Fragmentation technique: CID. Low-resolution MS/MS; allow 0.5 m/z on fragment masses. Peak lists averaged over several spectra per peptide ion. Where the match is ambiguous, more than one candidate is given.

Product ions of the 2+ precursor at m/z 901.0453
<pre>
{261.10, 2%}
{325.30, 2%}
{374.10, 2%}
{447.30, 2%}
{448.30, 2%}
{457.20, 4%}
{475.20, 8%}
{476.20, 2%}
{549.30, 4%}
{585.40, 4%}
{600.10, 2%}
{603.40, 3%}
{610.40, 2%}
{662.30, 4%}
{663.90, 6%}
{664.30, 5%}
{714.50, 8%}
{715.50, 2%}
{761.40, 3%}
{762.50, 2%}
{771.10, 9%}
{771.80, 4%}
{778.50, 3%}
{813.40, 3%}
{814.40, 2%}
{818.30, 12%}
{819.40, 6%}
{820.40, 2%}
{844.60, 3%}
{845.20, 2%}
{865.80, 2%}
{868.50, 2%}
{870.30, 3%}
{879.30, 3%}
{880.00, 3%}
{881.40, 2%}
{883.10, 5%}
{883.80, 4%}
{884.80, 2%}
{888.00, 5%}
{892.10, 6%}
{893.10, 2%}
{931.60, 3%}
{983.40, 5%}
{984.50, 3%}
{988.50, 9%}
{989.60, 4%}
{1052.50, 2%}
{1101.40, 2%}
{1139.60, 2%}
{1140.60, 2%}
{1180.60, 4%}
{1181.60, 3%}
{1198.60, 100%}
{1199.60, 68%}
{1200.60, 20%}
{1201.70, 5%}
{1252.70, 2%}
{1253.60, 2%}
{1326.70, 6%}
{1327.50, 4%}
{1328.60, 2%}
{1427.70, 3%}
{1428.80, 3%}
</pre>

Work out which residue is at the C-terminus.
The residue is lysine (K).

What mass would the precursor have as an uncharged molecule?
Applying (m/z − 1.00728) × 2 yields 1800.076 Da.

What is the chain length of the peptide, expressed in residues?
17 residues long.

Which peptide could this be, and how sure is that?
LFLTKPLGIGVLTTAEK
ID confidence: 99%
Other contenders: none in contention

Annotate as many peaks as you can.
b2 = 261.10 | b3 = 374.10 | y4 = 448.30 | b4-H2O = 457.20 | b4 = 475.20 | b4 iso1 = 476.20 | y5 = 549.30 | b5-H2O = 585.40 | b5 = 603.40 | y6 = 662.30 | y13++ = 663.90 | y14++ = 714.50 | y7 = 761.40 | y15++ = 771.10 | b7 = 813.40 | b7 iso1 = 814.40 | y8 = 818.30 | y8 iso1 = 819.40 | y16++ = 844.60 | prec-H2O++ = 892.10 | y9 = 931.60 | b9 = 983.40 | b9 iso1 = 984.50 | y10 = 988.50 | y10 iso1 = 989.60 | b11 = 1139.60 | b11 iso1 = 1140.60 | y12-H2O = 1180.60 | y12 = 1198.60 | y12 iso1 = 1199.60 | b12 = 1252.70 | b12 iso1 = 1253.60 | y13 = 1326.70 | y13 iso1 = 1327.50 | y14 = 1427.70 | y14 iso1 = 1428.80

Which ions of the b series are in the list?
b2, b3, b4, b5, b7, b9, b11 and b12.